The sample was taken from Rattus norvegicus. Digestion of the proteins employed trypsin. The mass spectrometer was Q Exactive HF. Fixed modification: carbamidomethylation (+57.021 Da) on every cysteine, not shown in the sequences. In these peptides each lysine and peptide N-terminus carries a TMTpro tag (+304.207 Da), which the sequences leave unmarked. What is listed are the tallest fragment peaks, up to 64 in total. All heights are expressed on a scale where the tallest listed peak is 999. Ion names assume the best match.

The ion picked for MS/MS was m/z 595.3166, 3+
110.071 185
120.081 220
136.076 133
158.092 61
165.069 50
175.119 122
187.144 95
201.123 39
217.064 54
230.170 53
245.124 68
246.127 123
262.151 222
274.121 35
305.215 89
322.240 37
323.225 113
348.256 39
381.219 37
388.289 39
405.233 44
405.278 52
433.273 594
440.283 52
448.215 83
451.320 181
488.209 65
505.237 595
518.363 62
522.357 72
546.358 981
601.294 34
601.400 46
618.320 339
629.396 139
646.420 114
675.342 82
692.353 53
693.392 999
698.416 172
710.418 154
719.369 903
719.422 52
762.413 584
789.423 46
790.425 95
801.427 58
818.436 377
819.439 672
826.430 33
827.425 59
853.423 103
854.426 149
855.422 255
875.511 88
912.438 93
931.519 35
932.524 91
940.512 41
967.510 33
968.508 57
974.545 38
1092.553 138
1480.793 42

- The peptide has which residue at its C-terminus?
  R, that is, arginine.

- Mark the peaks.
  175.119 -> y1+, 262.151 -> y2+, 448.215 -> y4+, 505.237 -> y5+, 618.320 -> y6+, 719.369 -> y7+, 818.436 -> y8+, 931.519 -> y9+, 433.273 -> b1+, 546.358 -> b2+, 693.392 -> b3+, 853.423 -> b4+, 158.092 -> y1-NH3+, 245.124 -> y2-NH3+, 488.209 -> y5-NH3+, 601.294 -> y6-NH3+, 629.396 -> b3-CH4SO+, 789.423 -> b4-CH4SO+, 405.278 -> a1+, 518.363 -> a2+, 201.123 -> internal VT, 246.127 -> internal CI-CO, 274.121 -> internal CI, 305.215 -> whole tag

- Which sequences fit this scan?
  QLM(+15.99)CIVTLGGESR
Confidence in the match: firm

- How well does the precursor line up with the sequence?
  The theoretical value, m/z 595.3170, yields a relative error of -0.7 ppm.

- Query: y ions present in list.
  y1, y2, y4, y5, y6, y7, y8 and y9.

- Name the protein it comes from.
  Intercellular adhesion molecule 5 (Icam5, D4A435), residues 299 to 311.